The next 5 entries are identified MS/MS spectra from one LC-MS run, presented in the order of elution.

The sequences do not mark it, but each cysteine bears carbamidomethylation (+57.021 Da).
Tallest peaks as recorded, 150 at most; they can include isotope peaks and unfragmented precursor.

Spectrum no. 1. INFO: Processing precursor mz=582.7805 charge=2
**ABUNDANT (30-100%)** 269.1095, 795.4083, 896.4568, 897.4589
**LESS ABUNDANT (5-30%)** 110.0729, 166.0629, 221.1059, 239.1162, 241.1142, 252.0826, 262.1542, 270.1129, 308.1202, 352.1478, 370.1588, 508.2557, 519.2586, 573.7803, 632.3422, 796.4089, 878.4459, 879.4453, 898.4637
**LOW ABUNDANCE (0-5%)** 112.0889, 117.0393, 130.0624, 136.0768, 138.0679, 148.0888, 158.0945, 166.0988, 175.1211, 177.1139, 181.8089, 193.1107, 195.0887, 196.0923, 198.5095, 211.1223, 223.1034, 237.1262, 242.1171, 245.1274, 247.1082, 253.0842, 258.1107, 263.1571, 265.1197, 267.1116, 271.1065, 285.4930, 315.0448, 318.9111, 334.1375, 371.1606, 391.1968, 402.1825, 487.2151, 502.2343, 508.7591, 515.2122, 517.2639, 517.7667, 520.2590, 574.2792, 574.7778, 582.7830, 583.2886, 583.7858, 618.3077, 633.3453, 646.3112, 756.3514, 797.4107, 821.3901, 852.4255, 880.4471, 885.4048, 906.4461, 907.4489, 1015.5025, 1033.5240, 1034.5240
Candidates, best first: {"MHTYIQESR": 0.99}
Annotation:
110.0729 → Imm-H
112.0889 → Imm-R-NH3
136.0768 → Imm-Y
158.0945 → y1-NH3
175.1211 → y1
211.1223 → internal HT-CO
221.1059 → internal HT-H2O
237.1262 → internal TY-CO
239.1162 → internal HT
241.1142 → a2
242.1171 → a2 M+1
245.1274 → y2-NH3
258.1107 → b4-H2O^2+
262.1542 → y2
263.1571 → y2 M+1
265.1197 → internal TY
269.1095 → b2
270.1129 → b2 M+1
352.1478 → b3-H2O
370.1588 → b3
371.1606 → b3 M+1
391.1968 → y3
402.1825 → internal HTY
487.2151 → b8-NH3^2+
502.2343 → y4-NH3
508.2557 → y8-H2O^2+
508.7591 → y8-H2O^2+ M+1
515.2122 → b4-H2O
517.2639 → y8^2+
517.7667 → y8^2+ M+1
519.2586 → y4
520.2590 → y4 M+1
573.7803 → precursor-H2O^2+
574.2792 → precursor-H2O^2+ M+1
574.7778 → precursor-H2O^2+ M+2
582.7830 → precursor^2+
583.2886 → precursor^2+ M+1
583.7858 → precursor^2+ M+2
632.3422 → y5
633.3453 → y5 M+1
646.3112 → b5
756.3514 → b6-H2O
795.4083 → y6
796.4089 → y6 M+1
797.4107 → y6 M+2
878.4459 → y7-H2O
879.4453 → y7-H2O M+1
880.4471 → y7-H2O M+2
885.4048 → b7-H2O
896.4568 → y7
897.4589 → y7 M+1
898.4637 → y7 M+2
1015.5025 → y8-H2O
1033.5240 → y8
1034.5240 → y8 M+1

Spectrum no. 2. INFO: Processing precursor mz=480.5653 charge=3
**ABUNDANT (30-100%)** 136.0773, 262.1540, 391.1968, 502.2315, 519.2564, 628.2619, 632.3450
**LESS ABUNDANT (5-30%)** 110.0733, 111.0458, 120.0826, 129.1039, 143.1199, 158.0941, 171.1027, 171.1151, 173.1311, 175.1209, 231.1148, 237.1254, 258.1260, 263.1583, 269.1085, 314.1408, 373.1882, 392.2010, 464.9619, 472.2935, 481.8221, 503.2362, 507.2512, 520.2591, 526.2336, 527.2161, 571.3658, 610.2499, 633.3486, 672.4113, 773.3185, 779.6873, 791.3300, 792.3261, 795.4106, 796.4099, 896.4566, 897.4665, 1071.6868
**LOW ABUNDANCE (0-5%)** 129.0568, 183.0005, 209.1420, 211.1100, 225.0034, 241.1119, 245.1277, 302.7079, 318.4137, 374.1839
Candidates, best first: {"QFMHTYIQESR": 0.99}
Annotation:
110.0733 → Imm-H
120.0826 → Imm-F
136.0773 → Imm-Y
158.0941 → y1-NH3
175.1209 → y1
245.1277 → y2-NH3
258.1260 → b2-H2O
262.1540 → y2
263.1583 → y2 M+1
269.1085 → internal MH
314.1408 → b5-H2O^2+
373.1882 → y3-H2O
391.1968 → y3
392.2010 → y3 M+1
502.2315 → y4-NH3
503.2362 → y4-NH3 M+1
519.2564 → y4
520.2591 → y4 M+1
526.2336 → b4-H2O
527.2161 → b4-NH3
628.2619 → b5-NH3
632.3450 → y5
633.3486 → y5 M+1
791.3300 → b6-NH3
792.3261 → b6-NH3 M+1
795.4106 → y6
796.4099 → y6 M+1
896.4566 → y7
897.4665 → y7 M+1

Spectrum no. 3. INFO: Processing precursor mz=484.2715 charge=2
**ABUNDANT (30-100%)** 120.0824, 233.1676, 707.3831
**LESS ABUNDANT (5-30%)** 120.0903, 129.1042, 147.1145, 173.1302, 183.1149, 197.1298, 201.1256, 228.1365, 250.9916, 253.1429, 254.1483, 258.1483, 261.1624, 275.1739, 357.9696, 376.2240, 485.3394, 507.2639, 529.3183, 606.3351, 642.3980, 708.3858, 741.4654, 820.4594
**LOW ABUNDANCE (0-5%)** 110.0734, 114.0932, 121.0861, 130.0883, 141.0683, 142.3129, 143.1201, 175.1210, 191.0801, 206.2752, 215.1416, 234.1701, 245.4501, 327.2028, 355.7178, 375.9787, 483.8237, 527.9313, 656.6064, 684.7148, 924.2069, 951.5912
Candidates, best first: {"FLTVMTQK": 0.99}
Annotation:
120.0824 → Imm-F
121.0861 → Imm-F M+1
129.1042 → y1-H2O
130.0883 → y1-NH3
147.1145 → y1
173.1302 → internal TV-CO
183.1149 → internal TV-H2O
197.1298 → internal LT-H2O
201.1256 → internal TV
215.1416 → internal LT
233.1676 → a2
234.1701 → a2 M+1
258.1483 → y2-NH3
261.1624 → b2
275.1739 → y2
376.2240 → y3
507.2639 → y4
606.3351 → y5
707.3831 → y6
708.3858 → y6 M+1

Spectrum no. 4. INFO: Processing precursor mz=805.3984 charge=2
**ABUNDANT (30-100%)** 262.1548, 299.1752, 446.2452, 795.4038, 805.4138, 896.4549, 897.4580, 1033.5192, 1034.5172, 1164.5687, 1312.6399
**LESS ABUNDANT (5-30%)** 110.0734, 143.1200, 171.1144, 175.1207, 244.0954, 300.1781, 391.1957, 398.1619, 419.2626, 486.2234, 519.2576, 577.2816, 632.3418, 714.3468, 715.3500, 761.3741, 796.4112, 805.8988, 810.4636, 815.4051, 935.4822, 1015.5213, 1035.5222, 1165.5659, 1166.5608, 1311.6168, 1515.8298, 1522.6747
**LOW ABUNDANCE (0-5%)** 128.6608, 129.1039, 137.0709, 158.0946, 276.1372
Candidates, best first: {"GLQFMHTYIQESR": 0.99}
Annotation:
110.0734 → Imm-H
143.1200 → a2
158.0946 → y1-NH3
171.1144 → b2
175.1207 → y1
262.1548 → y2
276.1372 → internal QF
299.1752 → b3
300.1781 → b3 M+1
391.1957 → y3
446.2452 → b4
519.2576 → y4
577.2816 → b5
632.3418 → y5
714.3468 → b6
715.3500 → b6 M+1
795.4038 → y6
796.4112 → y6 M+1
815.4051 → b7
896.4549 → y7
897.4580 → y7 M+1
1015.5213 → y8-H2O
1033.5192 → y8
1034.5172 → y8 M+1
1035.5222 → y8 M+2
1164.5687 → y9
1165.5659 → y9 M+1
1166.5608 → y9 M+2
1311.6168 → y10

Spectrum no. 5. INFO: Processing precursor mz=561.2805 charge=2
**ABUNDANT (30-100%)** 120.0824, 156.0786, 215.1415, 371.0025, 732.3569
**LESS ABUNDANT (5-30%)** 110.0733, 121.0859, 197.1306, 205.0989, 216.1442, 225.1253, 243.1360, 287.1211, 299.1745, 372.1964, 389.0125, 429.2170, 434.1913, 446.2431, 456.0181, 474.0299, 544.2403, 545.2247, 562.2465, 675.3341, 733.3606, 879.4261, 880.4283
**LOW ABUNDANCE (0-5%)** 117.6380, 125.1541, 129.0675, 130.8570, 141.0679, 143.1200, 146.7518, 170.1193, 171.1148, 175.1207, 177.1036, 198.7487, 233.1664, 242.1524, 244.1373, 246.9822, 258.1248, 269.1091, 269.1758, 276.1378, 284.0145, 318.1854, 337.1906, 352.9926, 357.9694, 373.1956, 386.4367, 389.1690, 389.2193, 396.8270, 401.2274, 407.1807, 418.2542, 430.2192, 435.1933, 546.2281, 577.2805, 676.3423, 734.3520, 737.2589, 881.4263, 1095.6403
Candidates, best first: {"ELFGLQFMH": 0.99}
Annotation:
110.0733 → Imm-H
120.0824 → Imm-F
121.0859 → Imm-F M+1
143.1200 → internal GL-CO
156.0786 → y1
171.1148 → internal GL
177.1036 → internal FG-CO
205.0989 → internal FG
215.1415 → a2
216.1442 → a2 M+1
225.1253 → b2-H2O
242.1524 → internal LQ
243.1360 → b2
244.1373 → b2 M+1
269.1091 → y2-H2O
276.1378 → internal QF
287.1211 → y2
299.1745 → internal GLQ
318.1854 → internal LFG
372.1964 → b3-H2O
389.2193 → internal LQF
407.1807 → internal QFM
429.2170 → b4-H2O
430.2192 → b4-H2O M+1
434.1913 → y3
435.1933 → y3 M+1
446.2431 → internal FGLQ
544.2403 → y4-H2O
545.2247 → y4-NH3
546.2281 → y4-NH3 M+1
675.3341 → y5
676.3423 → y5 M+1
732.3569 → y6
733.3606 → y6 M+1
879.4261 → y7
880.4283 → y7 M+1
881.4263 → y7 M+2

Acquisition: Origin (species): Homo sapiens. Fragmentation by HCD.